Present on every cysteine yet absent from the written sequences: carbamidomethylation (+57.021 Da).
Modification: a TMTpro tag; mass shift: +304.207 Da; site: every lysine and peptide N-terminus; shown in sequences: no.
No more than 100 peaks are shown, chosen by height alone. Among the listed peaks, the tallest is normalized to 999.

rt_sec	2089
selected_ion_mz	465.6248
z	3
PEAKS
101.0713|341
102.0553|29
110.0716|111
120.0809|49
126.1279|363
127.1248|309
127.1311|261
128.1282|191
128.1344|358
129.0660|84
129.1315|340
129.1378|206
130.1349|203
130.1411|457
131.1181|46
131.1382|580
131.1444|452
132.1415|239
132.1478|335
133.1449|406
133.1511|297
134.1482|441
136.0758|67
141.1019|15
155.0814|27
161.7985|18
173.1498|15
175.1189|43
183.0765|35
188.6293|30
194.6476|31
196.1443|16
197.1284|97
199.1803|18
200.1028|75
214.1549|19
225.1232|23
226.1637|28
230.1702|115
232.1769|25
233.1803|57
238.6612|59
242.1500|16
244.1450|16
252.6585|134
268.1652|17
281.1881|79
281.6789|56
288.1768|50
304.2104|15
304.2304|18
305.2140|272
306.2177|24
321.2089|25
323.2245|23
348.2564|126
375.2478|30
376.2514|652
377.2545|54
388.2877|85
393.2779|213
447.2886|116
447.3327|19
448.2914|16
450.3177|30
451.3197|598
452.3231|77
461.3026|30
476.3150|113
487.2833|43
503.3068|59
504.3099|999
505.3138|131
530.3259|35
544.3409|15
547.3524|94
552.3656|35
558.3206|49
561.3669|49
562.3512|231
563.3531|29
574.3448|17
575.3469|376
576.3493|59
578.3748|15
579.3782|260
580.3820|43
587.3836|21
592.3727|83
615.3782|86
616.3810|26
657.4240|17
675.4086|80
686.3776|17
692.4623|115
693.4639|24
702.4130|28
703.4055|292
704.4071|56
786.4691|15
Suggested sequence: AQAQLQK, 99%
Calculated monoisotopic mass: 1393.8538 Da
Precursor mass error: -0.9 ppm
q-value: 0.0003
Measured neutral mass: 1393.853 Da
Stretches of unproven order: none
Matched peaks: y1 = 451.3197; y1^2 = 226.1637; y2 = 579.3782; y3 = 692.4623; b1 = 376.2514; b2 = 504.3099; b3 = 575.3469; b4 = 703.4055; y2-H2O = 561.3669; y2-NH3 = 562.3512; y2-NH3^2 = 281.6789; b2-NH3 = 487.2833; b3-NH3 = 558.3206; b4-NH3 = 686.3776; a1 = 348.2564; a2 = 476.3150; a3 = 547.3524; a4 = 675.4086; internal QA = 200.1028; internal QL-CO = 214.1549; internal QL = 242.1500; imm Q = 101.0713; intact tag = 305.2140; reporter = 126.1279; reporter = 127.1248; reporter = 127.1311; reporter = 128.1282; reporter = 128.1344; reporter = 129.1315; reporter = 129.1378; reporter = 130.1349; reporter = 130.1411; reporter = 131.1382; reporter = 131.1444; reporter = 132.1415; reporter = 132.1478; reporter = 133.1449; reporter = 133.1511; reporter = 134.1482; intact tag M+1 = 306.2177; b1 M+1 = 377.2545; y1 M+1 = 452.3231; b2 M+1 = 505.3138; y2-NH3 M+1 = 563.3531; b3 M+1 = 576.3493; y2 M+1 = 580.3820; y3 M+1 = 693.4639; b4 M+1 = 704.4071

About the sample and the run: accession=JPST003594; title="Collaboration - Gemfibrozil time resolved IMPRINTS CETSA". The analysed material came from Homo sapiens. Recorded for this sample: strain: PC3; fraction: 12. Cleavage enzyme: trypsin. Instrument: Q Exactive, HCD.